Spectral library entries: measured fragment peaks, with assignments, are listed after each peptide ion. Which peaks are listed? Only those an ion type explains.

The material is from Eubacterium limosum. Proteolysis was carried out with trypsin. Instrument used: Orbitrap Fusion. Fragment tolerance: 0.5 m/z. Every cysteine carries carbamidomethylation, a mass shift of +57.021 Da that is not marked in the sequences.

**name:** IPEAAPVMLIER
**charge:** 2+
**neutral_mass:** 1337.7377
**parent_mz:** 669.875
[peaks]
	304.2 3 [y2]
	340.2 4 [b3]
	411.3 3 [b4]
	417.2 4 [y3]
	429.3 4 [y7++]
	454.4 10 [a5]
	482.3 21 [b5]
	483.3 3 [b5 M+1]
	613.6 100 [y11++]
	661.1 25 [precursor-H2O++]
	678.4 5 [b7]
	760.5 3 [y6]
	857.5 72 [y7]
	858.5 35 [y7 M+1]
	922.5 3 [b9]
	928.6 14 [y8]
	929.6 9 [y8 M+1]
	999.7 14 [y9]
	1000.8 11 [y9 M+1]
	1128.8 10 [y10]
	1129.7 8 [y10 M+1]
Reliability: very high, 99%

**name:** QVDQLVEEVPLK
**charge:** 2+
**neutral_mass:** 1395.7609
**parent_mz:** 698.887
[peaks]
	357.3 24 [y3]
	456.4 7 [y4]
	567.3 11 [b5-NH3]
	584.4 3 [b5]
	585.4 6 [y5]
	666.4 14 [b6-NH3]
	667.5 7 [b6-NH3 M+1]
	683.3 9 [b6]
	690.1 100 [precursor-H2O++]
	714.5 17 [y6]
	715.4 4 [y6 M+1]
	813.5 11 [y7]
	814.5 5 [y7 M+1]
	909.6 5 [y8-NH3]
	924.4 4 [b8-NH3]
	926.6 5 [y8]
	1023.6 7 [b9-NH3]
	1040.6 10 [b9]
	1041.6 8 [b9 M+1]
	1120.7 3 [b10-NH3]
	1169.8 6 [y10]
Reliability: very high, 99%

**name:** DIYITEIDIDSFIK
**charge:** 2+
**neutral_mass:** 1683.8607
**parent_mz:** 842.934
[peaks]
	392.3 22 [b3]
	494.3 45 [y4]
	495.2 16 [y4 M+1]
	505.3 27 [b4]
	606.4 24 [b5]
	609.3 45 [y5]
	610.2 16 [y5 M+1]
	717.4 39 [b6-H2O]
	722.6 35 [y6]
	728.8 30 [y12++]
	735.5 33 [b6]
	834.1 33 [precursor-H2O++]
	837.4 31 [y7]
	950.6 79 [y8]
	951.7 17 [y8 M+1]
	963.6 18 [b8]
	1076.6 45 [b9]
	1077.7 18 [b9 M+1]
	1079.6 49 [y9]
	1180.7 100 [y10]
	1181.6 56 [y10 M+1]
	1191.7 27 [b10]
	1278.7 29 [b11]
	1293.8 23 [y11]
	1538.9 54 [b13]
	1539.8 25 [b13 M+1]
Reliability: very high, 99%